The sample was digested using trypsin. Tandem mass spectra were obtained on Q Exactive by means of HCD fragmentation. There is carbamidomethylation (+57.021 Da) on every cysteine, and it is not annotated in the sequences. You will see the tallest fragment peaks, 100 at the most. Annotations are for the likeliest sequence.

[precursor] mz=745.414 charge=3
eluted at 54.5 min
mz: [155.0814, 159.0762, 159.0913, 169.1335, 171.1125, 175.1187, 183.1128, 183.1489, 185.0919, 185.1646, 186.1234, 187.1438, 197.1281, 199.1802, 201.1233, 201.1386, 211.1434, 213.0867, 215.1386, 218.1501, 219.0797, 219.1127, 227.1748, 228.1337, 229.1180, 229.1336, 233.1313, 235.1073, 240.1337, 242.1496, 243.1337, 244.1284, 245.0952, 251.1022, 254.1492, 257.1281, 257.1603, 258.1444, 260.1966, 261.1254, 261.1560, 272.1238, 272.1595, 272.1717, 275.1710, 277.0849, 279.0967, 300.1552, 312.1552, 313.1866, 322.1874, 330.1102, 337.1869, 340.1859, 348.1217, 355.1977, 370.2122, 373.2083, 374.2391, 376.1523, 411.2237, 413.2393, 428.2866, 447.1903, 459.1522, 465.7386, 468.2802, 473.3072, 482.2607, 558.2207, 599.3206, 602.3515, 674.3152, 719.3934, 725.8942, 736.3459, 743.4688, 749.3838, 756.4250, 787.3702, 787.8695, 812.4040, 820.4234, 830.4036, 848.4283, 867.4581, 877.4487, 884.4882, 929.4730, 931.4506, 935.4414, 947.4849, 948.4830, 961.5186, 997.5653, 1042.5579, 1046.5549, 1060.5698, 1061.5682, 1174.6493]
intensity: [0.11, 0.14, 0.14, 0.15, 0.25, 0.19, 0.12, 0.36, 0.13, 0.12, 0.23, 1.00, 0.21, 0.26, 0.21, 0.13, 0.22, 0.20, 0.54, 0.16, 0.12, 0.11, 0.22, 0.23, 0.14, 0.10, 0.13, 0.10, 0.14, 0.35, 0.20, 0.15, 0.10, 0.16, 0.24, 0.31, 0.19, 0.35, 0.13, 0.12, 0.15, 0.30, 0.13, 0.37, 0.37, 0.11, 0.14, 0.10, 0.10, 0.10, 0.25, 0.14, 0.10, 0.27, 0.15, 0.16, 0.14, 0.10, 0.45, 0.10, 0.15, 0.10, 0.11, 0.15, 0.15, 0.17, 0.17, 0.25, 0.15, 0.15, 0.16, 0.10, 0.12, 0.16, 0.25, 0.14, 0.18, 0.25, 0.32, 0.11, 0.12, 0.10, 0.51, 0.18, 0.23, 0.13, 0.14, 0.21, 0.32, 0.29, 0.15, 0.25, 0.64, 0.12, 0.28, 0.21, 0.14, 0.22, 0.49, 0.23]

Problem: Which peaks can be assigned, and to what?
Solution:
int(GT) 159.0762
int(LG) 171.1125
a2 187.1438
b2-H2O 197.1281
int(LL-CO) 199.1802
int(EV-CO) 201.1233
b2 215.1386
int(MS) 219.0797
int(LL) 227.1748
int(VQ) 228.1337
int(EV) 229.1180
int(IQ) 242.1496
int(SGV) 244.1284
b3-H2O 254.1492
y2-H2O 257.1603
y2-NH3 258.1444
b3 272.1595
y2 275.1710
int(M[Oxidation]E) 277.0849
int(IQA) 313.1866
int(AM[Oxidation]E-H2O) 330.1102
int(AM[Oxidation]E) 348.1217
b4-H2O 355.1977
b4 373.2083
y3 374.2391
int(M[Oxidation]EV) 376.1523
int(AM[Oxidation]EV) 447.1903
y8-H2O^2+ 465.7386
b5-H2O 468.2802
y4 473.3072
b6-H2O 599.3206
y5 602.3515
y6 749.3838
y7-CH4SO 756.4250
y7 820.4234
b9-H2O 830.4036
y8-CH4SO 884.4882
b10-H2O 929.4730
y8-NH3 931.4506
b10 947.4849
y8 948.4830
y9-CH4SO 997.5653
b11-H2O 1042.5579
b11 1060.5698
y9 1061.5682
y10 1174.6493

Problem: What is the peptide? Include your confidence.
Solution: {"TLGTLMSSGVLLIQAM[Oxidation]EVVQK": "very strong"}

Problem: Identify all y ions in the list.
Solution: y2, y3, y4, y5, y6, y7, y8, y9 and y10.

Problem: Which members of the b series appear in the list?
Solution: b2, b3, b4, b10 and b11.

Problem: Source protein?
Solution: Type II secretion system F domain-containing protein (Cthe_1105, A3DEF8, Acetivibrio thermocellus), residues 275 to 295.

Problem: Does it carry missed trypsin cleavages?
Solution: No.